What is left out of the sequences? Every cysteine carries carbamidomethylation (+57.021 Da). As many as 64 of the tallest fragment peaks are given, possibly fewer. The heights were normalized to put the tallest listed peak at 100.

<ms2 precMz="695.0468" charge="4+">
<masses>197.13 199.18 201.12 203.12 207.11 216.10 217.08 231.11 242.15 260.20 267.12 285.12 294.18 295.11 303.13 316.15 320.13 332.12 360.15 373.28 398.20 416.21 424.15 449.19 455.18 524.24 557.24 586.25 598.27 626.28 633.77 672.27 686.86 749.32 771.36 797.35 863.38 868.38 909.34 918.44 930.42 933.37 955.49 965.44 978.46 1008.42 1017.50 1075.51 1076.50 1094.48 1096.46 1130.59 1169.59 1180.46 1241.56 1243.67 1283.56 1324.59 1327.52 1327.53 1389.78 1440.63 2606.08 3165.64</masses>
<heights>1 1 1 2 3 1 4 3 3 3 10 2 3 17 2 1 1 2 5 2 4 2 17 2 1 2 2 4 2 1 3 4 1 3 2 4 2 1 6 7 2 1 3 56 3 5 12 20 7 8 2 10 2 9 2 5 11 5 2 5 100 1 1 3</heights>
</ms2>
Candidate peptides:
* GLAYCETHYNQLFGDVCYHCNR - probable
Modified residues: only the fixed ones
Monoisotopic mass: 2776.1581 Da
Precursor error: +0.0 ppm
Cleavages seen: 9 of 21
Protein's organism: Danio rerio
Fragment matches:
1180.46	y9
909.34	y6
1008.42	y7
1327.53	y10
586.25	y4
749.32	y5
242.15	b3
285.12	y4-NH3^2+
449.19	y3
1096.46	b18^2+
1440.63	y11
455.18	y6^2+

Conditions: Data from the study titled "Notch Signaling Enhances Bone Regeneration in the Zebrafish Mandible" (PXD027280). Sample species: Danio rerio. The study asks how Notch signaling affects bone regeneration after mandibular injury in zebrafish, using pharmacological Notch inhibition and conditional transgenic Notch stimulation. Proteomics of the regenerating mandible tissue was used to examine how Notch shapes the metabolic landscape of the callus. Experimental condition: material: regenerating mandible tissue. Proteins were cut into peptides with trypsin. Analysis was carried out on Q Exactive HF. Multiply charged fragments may be listed at their singly charged m/z, since the data were charge-deconvoluted.